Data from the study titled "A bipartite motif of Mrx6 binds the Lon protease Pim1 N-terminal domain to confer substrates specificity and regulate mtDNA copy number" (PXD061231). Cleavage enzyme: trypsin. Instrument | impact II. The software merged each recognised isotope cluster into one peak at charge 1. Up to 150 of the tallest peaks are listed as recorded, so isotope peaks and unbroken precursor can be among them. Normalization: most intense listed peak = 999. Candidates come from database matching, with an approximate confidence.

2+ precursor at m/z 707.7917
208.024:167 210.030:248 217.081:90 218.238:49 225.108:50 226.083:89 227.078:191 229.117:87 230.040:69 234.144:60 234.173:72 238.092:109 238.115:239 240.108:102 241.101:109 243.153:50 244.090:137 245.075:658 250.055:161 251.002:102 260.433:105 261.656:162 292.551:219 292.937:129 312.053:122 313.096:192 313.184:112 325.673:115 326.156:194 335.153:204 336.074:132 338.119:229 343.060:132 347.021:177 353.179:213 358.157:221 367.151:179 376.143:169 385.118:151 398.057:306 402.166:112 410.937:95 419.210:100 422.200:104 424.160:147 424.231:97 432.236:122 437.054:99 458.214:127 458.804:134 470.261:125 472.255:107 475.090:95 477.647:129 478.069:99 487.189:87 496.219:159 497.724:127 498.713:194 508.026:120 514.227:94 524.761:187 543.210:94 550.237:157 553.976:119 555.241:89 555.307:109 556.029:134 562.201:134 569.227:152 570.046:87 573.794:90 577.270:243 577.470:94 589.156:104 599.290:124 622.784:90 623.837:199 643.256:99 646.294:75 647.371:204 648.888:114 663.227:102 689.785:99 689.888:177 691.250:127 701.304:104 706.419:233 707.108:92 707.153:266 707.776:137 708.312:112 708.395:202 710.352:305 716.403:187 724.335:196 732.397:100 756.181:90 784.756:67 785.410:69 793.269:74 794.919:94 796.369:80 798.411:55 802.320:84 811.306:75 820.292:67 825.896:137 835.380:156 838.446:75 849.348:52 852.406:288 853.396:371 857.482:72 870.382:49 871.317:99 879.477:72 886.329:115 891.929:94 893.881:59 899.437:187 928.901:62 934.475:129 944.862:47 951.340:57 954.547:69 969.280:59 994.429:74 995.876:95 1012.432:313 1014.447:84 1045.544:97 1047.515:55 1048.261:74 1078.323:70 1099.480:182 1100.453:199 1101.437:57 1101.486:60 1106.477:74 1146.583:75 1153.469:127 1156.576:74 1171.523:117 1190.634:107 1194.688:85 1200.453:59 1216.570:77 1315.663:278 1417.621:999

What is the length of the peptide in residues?
Length: 11 residues.

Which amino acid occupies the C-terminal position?
Arginine, written R.

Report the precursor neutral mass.
The neutral mass is 1413.569 Da, from (m/z − 1.00728) × 2.

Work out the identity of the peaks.
245.075 b2+ | 1012.432 y7+ | 852.406 y6+ | 577.270 y4+ | 335.153 y2+ | 724.335 y5+ | 1099.480 y8+ | 550.237 y8++ | 835.380 y6-NH3+ | 497.724 y7-H2O++ | 1153.469 y9-NH3+ | 643.256 y10++ | 217.081 a2+ | 994.429 y7-H2O+ | 820.292 b7-H2O+

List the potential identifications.
EDASC[+57.0215]QFELC[+57.0215]R 99%

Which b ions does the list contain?
b2.

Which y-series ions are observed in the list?
y2, y4, y5, y6, y7, y8 and y10.

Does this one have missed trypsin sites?
None present.

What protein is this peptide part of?
Membrane-anchored lipid-binding protein LAM1 (LAM1, P38851), residues 828 to 838.